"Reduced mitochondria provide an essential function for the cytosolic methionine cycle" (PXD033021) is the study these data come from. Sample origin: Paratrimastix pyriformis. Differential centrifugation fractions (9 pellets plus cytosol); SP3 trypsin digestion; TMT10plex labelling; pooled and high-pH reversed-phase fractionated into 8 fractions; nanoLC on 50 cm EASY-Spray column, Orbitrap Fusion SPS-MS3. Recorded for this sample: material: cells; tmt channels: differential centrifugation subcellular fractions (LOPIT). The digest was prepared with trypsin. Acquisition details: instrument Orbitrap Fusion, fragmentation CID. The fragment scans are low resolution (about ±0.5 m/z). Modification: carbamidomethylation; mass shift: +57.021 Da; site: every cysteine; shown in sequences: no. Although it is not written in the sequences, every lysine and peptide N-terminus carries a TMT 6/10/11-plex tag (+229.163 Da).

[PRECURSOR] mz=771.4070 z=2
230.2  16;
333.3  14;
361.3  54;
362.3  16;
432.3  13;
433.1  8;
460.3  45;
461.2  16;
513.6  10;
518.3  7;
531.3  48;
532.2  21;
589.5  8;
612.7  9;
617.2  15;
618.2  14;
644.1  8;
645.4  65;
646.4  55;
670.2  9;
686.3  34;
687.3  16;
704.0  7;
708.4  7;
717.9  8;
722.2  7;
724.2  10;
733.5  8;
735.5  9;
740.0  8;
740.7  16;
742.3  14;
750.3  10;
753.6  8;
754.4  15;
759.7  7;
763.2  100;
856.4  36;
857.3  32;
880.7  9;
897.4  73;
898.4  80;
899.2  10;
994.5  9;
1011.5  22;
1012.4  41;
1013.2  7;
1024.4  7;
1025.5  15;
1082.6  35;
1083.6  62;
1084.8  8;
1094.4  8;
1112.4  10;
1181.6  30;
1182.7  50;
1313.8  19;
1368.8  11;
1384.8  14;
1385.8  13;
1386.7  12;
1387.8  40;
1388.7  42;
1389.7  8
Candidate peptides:
1. MVANPNPASQQR, near certain, 99%
Mods: only the fixed ones
Theoretical neutral mass: 1540.7983 Da
Matched intensity: 48%
Bond coverage: 8 of 11
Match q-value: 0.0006
Protein match: Uncharacterized protein (PAPYR_5808, A0ABQ8ULP2)
Order not shown by the fragments: S9-R12
Ion assignments:
518.3  y4
589.5  y5
686.3  y6
897.4  y8
1011.5  y9
1082.6  y10
1181.6  y11
361.3  b1
460.3  b2
531.3  b3
645.4  b4
742.3  b5
856.4  b6
1024.4  b8
994.5  y9-NH3
1094.4  b9-NH3
333.3  a1
432.3  a2
763.2  precursor-NH3++
362.3  b1 13C
461.2  b2 13C
532.2  b3 13C
687.3  y6 13C